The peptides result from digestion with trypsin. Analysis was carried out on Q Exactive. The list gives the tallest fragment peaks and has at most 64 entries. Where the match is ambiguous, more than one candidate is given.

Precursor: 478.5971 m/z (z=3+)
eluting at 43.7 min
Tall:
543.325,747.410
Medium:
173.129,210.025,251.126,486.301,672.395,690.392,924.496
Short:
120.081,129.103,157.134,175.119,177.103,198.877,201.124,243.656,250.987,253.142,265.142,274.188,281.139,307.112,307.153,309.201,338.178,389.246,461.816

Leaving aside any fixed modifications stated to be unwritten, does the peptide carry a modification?
No, none to report.

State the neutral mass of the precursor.
In daltons, 1432.769, from (m/z − 1.00728) × 3.

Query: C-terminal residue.
Arginine, written R.

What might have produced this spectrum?
SLITSGQGFGPTIR
Conf.: secure

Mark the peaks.
120.081 F immonium; 173.129 a2; 175.119 y1; 201.124 b2; 243.656 y4 2+; 389.246 y3; 486.301 y4; 543.325 y5; 690.392 y6; 747.410 y7